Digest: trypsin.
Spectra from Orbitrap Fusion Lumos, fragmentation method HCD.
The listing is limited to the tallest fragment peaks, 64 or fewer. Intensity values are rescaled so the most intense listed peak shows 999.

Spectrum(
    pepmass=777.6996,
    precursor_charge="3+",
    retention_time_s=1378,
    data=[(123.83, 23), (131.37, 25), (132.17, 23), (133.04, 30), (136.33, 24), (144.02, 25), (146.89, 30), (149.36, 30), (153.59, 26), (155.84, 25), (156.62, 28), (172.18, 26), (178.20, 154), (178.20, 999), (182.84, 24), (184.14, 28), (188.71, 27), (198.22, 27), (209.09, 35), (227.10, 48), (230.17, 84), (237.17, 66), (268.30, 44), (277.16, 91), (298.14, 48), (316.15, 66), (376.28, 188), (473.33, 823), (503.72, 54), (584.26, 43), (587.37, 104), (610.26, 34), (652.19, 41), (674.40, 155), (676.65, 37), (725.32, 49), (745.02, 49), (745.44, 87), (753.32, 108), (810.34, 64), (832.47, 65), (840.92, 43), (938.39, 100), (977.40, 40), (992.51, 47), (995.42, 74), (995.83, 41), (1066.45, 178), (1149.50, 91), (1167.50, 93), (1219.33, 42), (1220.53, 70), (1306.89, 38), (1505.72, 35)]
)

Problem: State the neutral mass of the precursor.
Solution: Neutral mass: 2330.077 Da; formula: (m/z − 1.00728) × 3.

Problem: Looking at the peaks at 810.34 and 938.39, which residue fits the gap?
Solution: Delta = 128.05; match: glutamine (Q) (residue mass 128.06).

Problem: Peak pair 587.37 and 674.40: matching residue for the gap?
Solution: A gap of 87.03 fits serine (S), residue mass 87.03.

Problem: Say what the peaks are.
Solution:
376.28 → y1
473.33 → y2
237.17 → y2^2+
587.37 → y3
674.40 → y4
745.44 → y5
832.47 → y6
992.51 → y7
316.15 → b3
753.32 → b7
810.34 → b8
938.39 → b9
995.42 → b10
1066.45 → b11
1167.50 → b12
584.26 → b12^2+
227.10 → b2-H2O
298.14 → b3-H2O
977.40 → b10-H2O
1149.50 → b12-H2O
1220.53 → b13-H2O
725.32 → a7
133.04 → imm C(cam)
230.17 → cleaved tag

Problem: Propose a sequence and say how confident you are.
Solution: (+42.01)-TTAQDGHGQGATATC(+57.02)SASNPK(+229.16), firm, 99%

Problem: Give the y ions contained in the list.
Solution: y1, y2, y3, y4, y5, y6 and y7.